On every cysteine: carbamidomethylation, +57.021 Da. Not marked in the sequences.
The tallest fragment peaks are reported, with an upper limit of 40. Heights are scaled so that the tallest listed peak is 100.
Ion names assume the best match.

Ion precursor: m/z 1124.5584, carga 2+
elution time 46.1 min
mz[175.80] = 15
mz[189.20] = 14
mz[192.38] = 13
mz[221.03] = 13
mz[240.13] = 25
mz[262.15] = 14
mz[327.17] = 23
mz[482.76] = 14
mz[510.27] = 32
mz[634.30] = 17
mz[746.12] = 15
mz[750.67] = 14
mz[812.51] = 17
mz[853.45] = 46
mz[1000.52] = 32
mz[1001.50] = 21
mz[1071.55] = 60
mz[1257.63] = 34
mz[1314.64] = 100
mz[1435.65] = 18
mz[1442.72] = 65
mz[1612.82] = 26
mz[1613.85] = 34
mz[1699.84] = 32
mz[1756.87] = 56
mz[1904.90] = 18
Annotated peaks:
262.15: y2
510.27: y4
853.45: y7
1000.52: y8
1071.55: y9
1257.63: y10
1314.64: y11
1442.72: y12
1612.82: y14
1699.84: y15
1756.87: y16
240.13: b3-H2O
327.17: b4-H2O
Matches:
1. GTVSFGSGLQGWAFTLETFSR [0.99]
Chemical formula: C103H150N26O31 | Intensity explained: 71% | Cleavages seen: 11 of 20 | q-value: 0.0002 | Neutral mass: 2247.102 Da | Order taken from the database: G1-F5, G8-L9, T15-E17, T18-F19, S20-R21

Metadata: Sample conditions: organism: Plasmodium falciparum; strain: NF54; extract: streptavidin pull-down of biotinylated proteins; method: nanoLC-MS/MS Orbitrap Exploris 480 DDA positive mode. Digestion protease: trypsin. Acquired with HCD fragmentation.